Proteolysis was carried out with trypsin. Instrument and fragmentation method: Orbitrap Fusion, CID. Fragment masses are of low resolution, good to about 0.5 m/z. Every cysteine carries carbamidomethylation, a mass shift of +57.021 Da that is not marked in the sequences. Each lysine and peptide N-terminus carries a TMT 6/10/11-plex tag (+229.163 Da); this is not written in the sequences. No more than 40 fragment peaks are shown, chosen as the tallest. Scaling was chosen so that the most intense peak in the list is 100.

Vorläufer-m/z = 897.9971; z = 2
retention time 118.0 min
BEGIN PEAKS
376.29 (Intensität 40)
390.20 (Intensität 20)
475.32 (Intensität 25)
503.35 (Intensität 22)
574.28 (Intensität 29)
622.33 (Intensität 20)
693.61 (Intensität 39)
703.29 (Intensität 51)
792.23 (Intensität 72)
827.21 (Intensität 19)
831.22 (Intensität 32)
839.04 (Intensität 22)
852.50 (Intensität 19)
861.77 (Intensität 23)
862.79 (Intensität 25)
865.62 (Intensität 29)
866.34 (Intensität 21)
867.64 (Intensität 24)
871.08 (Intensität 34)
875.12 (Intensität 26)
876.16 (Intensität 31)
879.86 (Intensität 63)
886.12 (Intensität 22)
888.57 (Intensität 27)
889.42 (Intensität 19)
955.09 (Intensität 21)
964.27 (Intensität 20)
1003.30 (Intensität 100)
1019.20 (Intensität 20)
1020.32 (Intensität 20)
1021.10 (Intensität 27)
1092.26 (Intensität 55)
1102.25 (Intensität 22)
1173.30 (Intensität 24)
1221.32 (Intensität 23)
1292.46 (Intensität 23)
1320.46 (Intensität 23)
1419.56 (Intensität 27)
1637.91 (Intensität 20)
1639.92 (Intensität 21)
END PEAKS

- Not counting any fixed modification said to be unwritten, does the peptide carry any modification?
  No, none to report.

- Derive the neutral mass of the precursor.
  Result 1793.980 Da; calc: (m/z − 1.00728) × 2.

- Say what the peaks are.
    376.29 y_1 +K
  475.32 y_2 +V
  622.33 y_3 +F
  693.61 y_4 +A
  792.23 y_5 +V
  964.27 y_7 +GD
  1092.26 y_9 +GA
  1221.32 y_10 +E
  1292.46 y_11 +A
  390.20 b_1 +C
  503.35 b_2 +L
  574.28 b_3 +A
  703.29 b_4 +E
  831.22 b_6 +GA
  1003.30 b_8 +GD
  1102.25 b_9 +V
  1173.30 b_10 +A
  1320.46 b_11 +F
  1419.56 b_12 +V

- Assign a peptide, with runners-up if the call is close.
  CLAEGAGDVAFVK, 0.99

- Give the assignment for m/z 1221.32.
  At m/z 1221.32 the ion is y_10, which denotes the last 10 residues (EGAGDVAFVK), charge 1+.

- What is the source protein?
  Melanotransferrin (MELTF, P08582), residues 216 to 228.